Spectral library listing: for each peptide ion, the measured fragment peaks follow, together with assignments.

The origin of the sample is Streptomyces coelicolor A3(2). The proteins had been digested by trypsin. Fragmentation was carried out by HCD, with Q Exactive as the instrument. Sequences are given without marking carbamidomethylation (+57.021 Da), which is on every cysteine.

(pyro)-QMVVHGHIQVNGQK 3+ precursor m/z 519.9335
101.071 20 Imm-Q
110.071 100 Imm-H
120.080 78
129.101 65 y1-H2O
130.085 39 y1-NH3
136.075 7
147.112 25 y1
149.043 6
158.092 14
167.080 35
167.092 20
172.071 8
175.118 27
178.051 7
183.112 7
185.164 25
186.086 14
195.086 58
233.163 29
237.132 13
240.132 6
258.143 18 y2-NH3
281.048 13
299.059 38
314.134 17
342.145 6 b3
382.167 6
428.249 21
445.222 6
445.276 8
446.233 14 y4
507.247 6 b9++
578.271 8 b5
587.319 15
635.291 8 b6
656.330 18 y6-NH3
673.357 8 y6
705.426 8
744.352 14 a7
772.343 25 b7
Probability correct: 0.99

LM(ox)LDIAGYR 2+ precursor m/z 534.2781
112.087 4 Imm-R-NH3
115.086 4
116.070 5
120.080 7
129.101 5
136.075 24 Imm-Y
157.133 4
158.091 9 y1-NH3
169.132 17
175.118 22 y1
180.100 100
193.096 7
197.127 23 b2-CH4SO
201.122 6 internal LD-CO
206.092 4
229.114 5 internal LD
233.129 7 a2
244.099 6
246.154 6
253.164 4
261.125 21 b2
282.216 3
310.211 4 b3-CH4SO
321.152 6 y2-NH3
331.196 3
342.200 3 internal LDI
376.151 4 internal M(ox)LD
378.175 7 y3-NH3
395.201 8 y3
449.211 7 y4-NH3
466.237 21 y4
494.248 6
550.790 4
579.320 43 y5
694.346 30 y6
807.430 40 y7
817.414 7
853.411 9
890.472 8
924.449 4
Probability correct: 0.99